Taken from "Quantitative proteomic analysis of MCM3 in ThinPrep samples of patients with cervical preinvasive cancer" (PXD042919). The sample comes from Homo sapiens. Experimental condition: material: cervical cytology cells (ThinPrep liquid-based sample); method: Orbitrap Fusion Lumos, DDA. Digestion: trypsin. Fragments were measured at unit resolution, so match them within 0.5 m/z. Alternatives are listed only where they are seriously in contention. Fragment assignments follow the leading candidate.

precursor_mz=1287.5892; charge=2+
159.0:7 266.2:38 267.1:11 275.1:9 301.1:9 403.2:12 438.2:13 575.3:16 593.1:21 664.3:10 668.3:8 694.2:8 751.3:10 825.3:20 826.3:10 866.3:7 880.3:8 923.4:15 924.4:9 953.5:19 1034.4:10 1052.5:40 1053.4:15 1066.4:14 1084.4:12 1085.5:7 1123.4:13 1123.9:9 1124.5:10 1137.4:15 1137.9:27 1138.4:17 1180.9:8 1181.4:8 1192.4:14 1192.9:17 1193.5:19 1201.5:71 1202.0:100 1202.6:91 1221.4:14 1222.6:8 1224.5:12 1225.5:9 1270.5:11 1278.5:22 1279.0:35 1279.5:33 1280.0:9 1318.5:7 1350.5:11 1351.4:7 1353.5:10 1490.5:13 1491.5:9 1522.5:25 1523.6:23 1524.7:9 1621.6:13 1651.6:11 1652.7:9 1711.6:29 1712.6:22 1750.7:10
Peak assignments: 301.1 [y(3) +KPG] | 438.2 [y(4) +H] | 575.3 [y(5) +H] | 866.3 [y(8) +PGH] | 923.4 [y(9) +G] | 1052.5 [y(10) +E] | 1224.5 [y(12) +GD] | 1353.5 [y(13) +E] | 1490.5 [y(14) +H] | 1621.6 [y(15) +M] | 1180.9 [y(21)++] | 825.3 [b(7)] | 953.5 [b(8) +K] | 1084.4 [b(9) +M] | 1221.4 [b(10) +H] | 1350.5 [b(11) +E] | 1522.5 [b(13) +GD] | 1651.6 [b(14) +E] | 1137.4 [b(20)++] | 1202.0 [b(21)++ +K] | 694.2 [y(6)-H2O] | 751.3 [y(7)-H2O] | 1034.4 [y(10)-H2O] | 1066.4 [b(9)-H2O] | 668.3 [a(6)] | 1193.5 [a(10)] | 1279.0 [precursor-H2O++] | 1279.5 [precursor-NH3++] | 159.0 [immonium W] | 826.3 [b(7) isotope] | 924.4 [y(9) isotope] | 1053.4 [y(10) isotope] | 1085.5 [b(9) isotope] | 1222.6 [b(10) isotope] | 1225.5 [y(12) isotope] | 1351.4 [b(11) isotope] | 1491.5 [y(14) isotope] | 1523.6 [b(13) isotope] | 1652.7 [b(14) isotope]
Best match: LTWASHEKMHEGDEGPGHHHKPG
Estimated confidence: 0.99
Close rivals: -
Modifications: none; Molecular formula: C111H160N36O34S; Precursor error: +0.8 ppm; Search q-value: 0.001; Protein's organism: Homo sapiens